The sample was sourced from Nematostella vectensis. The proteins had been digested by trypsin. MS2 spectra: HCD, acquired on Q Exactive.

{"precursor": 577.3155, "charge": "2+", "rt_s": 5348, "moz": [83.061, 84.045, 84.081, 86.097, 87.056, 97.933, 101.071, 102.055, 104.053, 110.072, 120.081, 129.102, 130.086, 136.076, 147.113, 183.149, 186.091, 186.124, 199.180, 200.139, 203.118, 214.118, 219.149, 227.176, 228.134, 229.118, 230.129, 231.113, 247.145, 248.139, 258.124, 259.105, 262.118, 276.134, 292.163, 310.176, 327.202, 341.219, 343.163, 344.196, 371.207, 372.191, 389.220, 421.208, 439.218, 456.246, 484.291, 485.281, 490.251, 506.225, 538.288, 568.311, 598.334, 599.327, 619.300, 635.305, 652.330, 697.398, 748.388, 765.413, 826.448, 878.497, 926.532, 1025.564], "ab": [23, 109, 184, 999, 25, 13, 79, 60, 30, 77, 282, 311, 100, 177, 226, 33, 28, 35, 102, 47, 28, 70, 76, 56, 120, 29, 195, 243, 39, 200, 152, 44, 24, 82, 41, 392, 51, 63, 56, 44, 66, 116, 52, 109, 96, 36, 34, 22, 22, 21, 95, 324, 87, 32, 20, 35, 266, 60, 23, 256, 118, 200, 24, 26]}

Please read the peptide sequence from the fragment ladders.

The precursor ion at m/z 577.3155 carries charge 2+, so its neutral mass is 1152.616 Da.

The y-ion series, read from the C-terminus, with a start of 19.018 (water plus a proton):
y1 147.113: +128.095 = K
y2 310.176: +163.063 = Y
y3 439.218: +129.042 = E
y4 538.288: +99.070 = V
y5 652.330: +114.042 = N
y6 765.413: +113.083 = L/I
y7 878.497: +113.084 = L/I
y8 1025.564: +147.067 = F
From: last y ion; to: whole peptide (MH+); difference: 128.06 = Q

The b ladder begins at 1.007 (a proton) and is read from the N-terminus:
b2 276.134: +275.127 = a gap that could be F + Q, or K + M(+15.99)
b3 389.220: +113.086 = L/I

The peptide in the match is QFLLNVEYK, at 1152.618 Da by calculation. The mass differences alone cannot distinguish L from I.

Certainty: 99%
Annotated peaks: 147.113: y1, 310.176: y2, 439.218: y3, 538.288: y4, 652.330: y5, 765.413: y6, 878.497: y7, 1025.564: y8, 276.134: b2, 389.220: b3, 129.102: y1-H2O, 130.086: y1-NH3, 292.163: y2-H2O, 421.208: y3-H2O, 635.305: y5-NH3, 748.388: y6-NH3, 258.124: b2-H2O, 259.105: b2-NH3, 371.207: b3-H2O, 372.191: b3-NH3, 484.291: b4-H2O, 598.334: b5-H2O, 697.398: b6-H2O, 826.448: b7-H2O, 101.071: a1, 248.139: a2, 568.311: parent-H2O++, 186.124: internal NV-CO, 199.180: internal LL-CO, 200.139: internal LN-CO, 214.118: internal NV, 227.176: internal LL, 228.134: internal LN, 229.118: internal VE, 327.202: internal LNV, 341.219: internal LLN, 343.163: internal NVE, 456.246: internal LNVE, 506.225: internal NVEY, 84.045: immonium E-H2O, 84.081: immonium K-NH3, 86.097: immonium L/I, 87.056: immonium N, 102.055: immonium E, 120.081: immonium F, 136.076: immonium Y